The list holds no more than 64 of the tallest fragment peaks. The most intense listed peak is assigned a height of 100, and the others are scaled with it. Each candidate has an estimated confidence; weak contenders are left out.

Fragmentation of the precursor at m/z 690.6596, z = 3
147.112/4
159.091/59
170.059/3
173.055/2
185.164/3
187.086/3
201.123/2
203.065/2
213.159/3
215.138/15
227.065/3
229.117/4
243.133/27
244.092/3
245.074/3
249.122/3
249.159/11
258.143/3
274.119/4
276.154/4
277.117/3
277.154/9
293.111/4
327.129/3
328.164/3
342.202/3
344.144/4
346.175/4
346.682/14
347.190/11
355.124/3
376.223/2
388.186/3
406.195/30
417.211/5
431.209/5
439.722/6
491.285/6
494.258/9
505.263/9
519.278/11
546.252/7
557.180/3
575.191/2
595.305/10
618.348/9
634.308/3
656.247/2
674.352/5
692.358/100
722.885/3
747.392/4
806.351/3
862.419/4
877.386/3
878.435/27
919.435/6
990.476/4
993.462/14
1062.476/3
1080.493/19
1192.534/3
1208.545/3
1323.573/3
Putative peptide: IEYIVEDGASDWPTFAEK
Reliability: very strong
Modifications: none | Molecular formula: C95H136N20O32 | Calculated monoisotopic mass: 2068.9630 Da | Mass error: -2.9 ppm | Bonds covered: 16 of 17 | Observed mass: 2068.957 Da | Order not fixed by the main ion series: I1-E2
Marked peaks: y1 147.112, imm(W) 159.091, internal-DG 173.055, internal-IV-CO 185.164, internal-VE-CO 201.123, internal-SD 203.065, internal-IV 213.159, a2 215.138, internal-ED-H2O 227.065, internal-VE 229.117, b2 243.133, internal-DGA 244.092, internal-ED 245.074, internal-TF 249.122, internal-YI-CO 249.159, y2-H2O 258.143, y2 276.154, internal-YI 277.154, internal-EY 293.111, internal-PTF-H2O 328.164, internal-IVE 342.202, internal-VED 344.144, internal-PTF 346.175, y6^2+ 346.682, y3 347.190, internal-YIV 376.223, b3-H2O 388.186, b3 406.195, internal-PTFA 417.211, y7-NH3^2+ 431.209, y7^2+ 439.722, a4 491.285, y4 494.258, internal-EYIV 505.263, b4 519.278, internal-PTFAE 546.252, y5 595.305, b5 618.348, y6-H2O 674.352, y6 692.358, b6 747.392, b7 862.419, y7 878.435, b8 919.435, b9 990.476, y8 993.462, y9-H2O 1062.476, y9 1080.493, b11 1192.534, y11 1208.545, y12 1323.573

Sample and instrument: Sample details: organism: Synechococcus; treatment: cyanophage infection. Proteolysis: trypsin. These are HCD spectra acquired on Q Exactive.